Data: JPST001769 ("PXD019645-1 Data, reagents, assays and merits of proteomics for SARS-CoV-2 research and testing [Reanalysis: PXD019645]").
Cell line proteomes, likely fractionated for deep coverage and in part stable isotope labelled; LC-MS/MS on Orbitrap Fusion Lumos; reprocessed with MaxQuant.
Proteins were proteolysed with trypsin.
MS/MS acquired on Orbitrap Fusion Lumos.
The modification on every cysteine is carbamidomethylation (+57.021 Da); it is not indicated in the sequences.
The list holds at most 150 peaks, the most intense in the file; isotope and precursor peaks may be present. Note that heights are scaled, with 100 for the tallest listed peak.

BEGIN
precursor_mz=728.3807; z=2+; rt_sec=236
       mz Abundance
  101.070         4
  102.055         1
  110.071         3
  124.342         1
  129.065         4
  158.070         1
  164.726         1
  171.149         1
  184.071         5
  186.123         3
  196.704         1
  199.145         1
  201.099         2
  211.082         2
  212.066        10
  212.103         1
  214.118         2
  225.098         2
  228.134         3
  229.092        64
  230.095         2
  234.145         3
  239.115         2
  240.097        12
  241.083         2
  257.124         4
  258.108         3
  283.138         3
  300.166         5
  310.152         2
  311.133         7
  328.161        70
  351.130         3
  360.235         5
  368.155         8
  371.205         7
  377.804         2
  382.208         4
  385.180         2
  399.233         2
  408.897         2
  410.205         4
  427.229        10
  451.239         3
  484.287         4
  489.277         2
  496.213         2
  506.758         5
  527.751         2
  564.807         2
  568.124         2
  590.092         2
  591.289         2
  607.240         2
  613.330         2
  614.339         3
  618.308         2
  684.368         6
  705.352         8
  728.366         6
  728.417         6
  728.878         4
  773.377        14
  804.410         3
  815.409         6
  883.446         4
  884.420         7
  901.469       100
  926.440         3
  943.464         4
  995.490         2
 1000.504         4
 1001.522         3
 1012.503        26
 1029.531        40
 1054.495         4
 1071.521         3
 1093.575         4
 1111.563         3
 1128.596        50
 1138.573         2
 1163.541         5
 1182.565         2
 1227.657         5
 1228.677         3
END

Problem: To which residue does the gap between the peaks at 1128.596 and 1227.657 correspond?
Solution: With a residue mass of 99.068, valine (V) matches the gap of 99.061.

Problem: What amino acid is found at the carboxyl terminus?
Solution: Lysine, K.

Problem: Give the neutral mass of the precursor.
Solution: 1454.747 Da [(m/z − 1.00728) × 2].

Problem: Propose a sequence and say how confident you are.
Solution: NNVVQPVSEEGRK (almost certain)

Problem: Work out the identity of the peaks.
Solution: 101.070 imm. Q, 102.055 imm. E, 171.149 int. VV-CO, 186.123 int. NV-CO, 199.145 int. VV, 201.099 a2, 211.082 b2-H2O, 212.066 b2-NH3, 214.118 int. NV, 228.134 int. VQ, 229.092 b2, 230.095 b2+i, 300.166 a3, 310.152 b3-H2O, 311.133 b3-NH3, 328.161 b3, 360.235 y3, 399.233 a4, 410.205 b4-NH3, 427.229 b4, 451.239 y8^2, 489.277 y4, 506.758 y9-NH3^2, 564.807 y10^2, 614.339 y11^2, 705.352 y6, 804.410 y7, 901.469 y8, 1012.503 y9-NH3, 1029.531 y9, 1111.563 y10-NH3, 1128.596 y10, 1227.657 y11